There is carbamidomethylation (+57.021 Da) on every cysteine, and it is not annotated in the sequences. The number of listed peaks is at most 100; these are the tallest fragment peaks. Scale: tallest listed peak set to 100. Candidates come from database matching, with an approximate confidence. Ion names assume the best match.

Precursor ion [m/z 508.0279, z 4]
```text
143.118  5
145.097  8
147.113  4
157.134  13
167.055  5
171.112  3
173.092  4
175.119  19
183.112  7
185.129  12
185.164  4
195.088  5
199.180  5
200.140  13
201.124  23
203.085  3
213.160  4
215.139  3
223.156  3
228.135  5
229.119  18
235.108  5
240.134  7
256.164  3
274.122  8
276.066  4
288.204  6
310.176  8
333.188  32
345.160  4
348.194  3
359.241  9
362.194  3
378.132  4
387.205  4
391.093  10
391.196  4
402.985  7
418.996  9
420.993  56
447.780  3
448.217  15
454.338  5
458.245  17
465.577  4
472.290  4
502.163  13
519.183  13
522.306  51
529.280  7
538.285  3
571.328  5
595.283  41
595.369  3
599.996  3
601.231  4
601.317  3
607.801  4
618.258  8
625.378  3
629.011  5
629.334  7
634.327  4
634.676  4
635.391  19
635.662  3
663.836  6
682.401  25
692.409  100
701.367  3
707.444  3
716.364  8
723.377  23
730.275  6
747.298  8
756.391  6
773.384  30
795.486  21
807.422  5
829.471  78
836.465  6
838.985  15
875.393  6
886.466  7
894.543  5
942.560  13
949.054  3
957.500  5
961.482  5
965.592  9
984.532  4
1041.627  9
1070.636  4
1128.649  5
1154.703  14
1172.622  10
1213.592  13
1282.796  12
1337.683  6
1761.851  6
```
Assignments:
175.119 → y1
288.204 → y2
359.241 → y3
522.306 → y4
635.391 → y5
692.409 → y6
829.471 → y7
942.560 → y8
1041.627 → y9
1154.703 → y10
1282.796 → y11
634.327 → y16 3+
519.183 → b4
618.258 → b5
747.298 → b6
875.393 → b7
1337.683 → b11
465.577 → b12 3+
502.163 → b4-NH3
601.231 → b5-NH3
730.275 → b6-NH3
348.194 → int. LYA
391.093 → int. CDD
454.338 → int. KLVL
Candidate: KCDDVEKLVLHGLYALR
Confidence: 99%
Next best: none
Modifications: only the fixed ones; Explained intensity: 39%; Source protein: Proteasome subunit alpha type (PRE5, A0A1D8PRH6); Taxon: Candida albicans; Residues whose order the peaks leave open: C2-D4
Probable co-eluting peptide: IDLATGKIDDFIKFDTGR, 4+, precursor 507.02. Ions: b2 229.119, y3 333.188, y4 448.217, y5 595.283, y6 723.377, y7 836.465, y10 1213.592

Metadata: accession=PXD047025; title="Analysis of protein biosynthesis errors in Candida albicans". Source organism: Candida albicans. Sample conditions: strain: T0; genotype: wild type; material: cells; medium: YPD; time: exponential phase (OD 1.0-1.5). Proteolysis: trypsin. Spectra were acquired on Q Exactive.